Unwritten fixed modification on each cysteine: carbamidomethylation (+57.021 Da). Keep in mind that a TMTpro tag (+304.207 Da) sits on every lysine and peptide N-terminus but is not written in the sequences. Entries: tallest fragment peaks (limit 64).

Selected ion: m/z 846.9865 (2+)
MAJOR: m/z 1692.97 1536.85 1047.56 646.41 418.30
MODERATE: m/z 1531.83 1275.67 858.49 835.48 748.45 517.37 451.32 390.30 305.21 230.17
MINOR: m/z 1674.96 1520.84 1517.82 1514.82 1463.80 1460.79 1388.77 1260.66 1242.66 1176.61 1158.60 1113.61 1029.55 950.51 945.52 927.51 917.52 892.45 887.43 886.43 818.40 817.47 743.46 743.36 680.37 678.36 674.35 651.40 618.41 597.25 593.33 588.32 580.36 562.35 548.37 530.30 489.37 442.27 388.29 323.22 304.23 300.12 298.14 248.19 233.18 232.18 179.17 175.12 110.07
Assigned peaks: 451.32: y1 +K, 580.36: y2 +E, 651.40: y3 +A, 748.45: y4 +P, 835.48: y5 +S, 950.51: y6 +D, 1047.56: y7 +P, 1176.61: y8 +E, 1275.67: y9 +V, 418.30: b1 +L, 517.37: b2 +V, 646.41: b3 +E, 743.46: b4 +P, 858.49: b5 +D, 945.52: b6 +S, 1113.61: b8 +PA, 1242.66: b9 +E, 562.35: y2-H2O, 817.47: y5-H2O, 1029.55: y7-H2O, 1158.60: y8-H2O, 927.51: b6-H2O, 390.30: a1, 489.37: a2, 618.41: a3, 917.52: a6, 1692.97: parent, 298.14: int PAE, 300.12: int PDS, 597.25: int PDSPAE, 305.21: cleaved tag
Peptide: LVEPDSPAEK
Match confidence: 99%
Lower-ranked matches: none in contention
Theoretical neutral mass: 1691.9591 Da; Mass error: -0.4 ppm; Intensity explained: 74%; Cleavages seen: 9 of 9; Protein: Na(+)/H(+) exchange regulatory cofactor NHE-RF (SLC9A3R1, A0A9F2WIJ0); Location: 42-51; Protein's organism: Python bivittatus; Precursor neutral mass: 1691.958 Da; Order taken from the database: none

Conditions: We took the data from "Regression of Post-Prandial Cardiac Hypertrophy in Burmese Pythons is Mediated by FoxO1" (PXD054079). Sample: Python bivittatus. Conditions of this sample: material: heart ventricle tissue; mixed: pooled feeding timepoints (TMT multiplex). Digestion of the proteins employed trypsin. Analysis was carried out on Q Exactive HF-X. These are deconvoluted peaks, so an ion of higher charge, the precursor included, can appear at its 1+ m/z.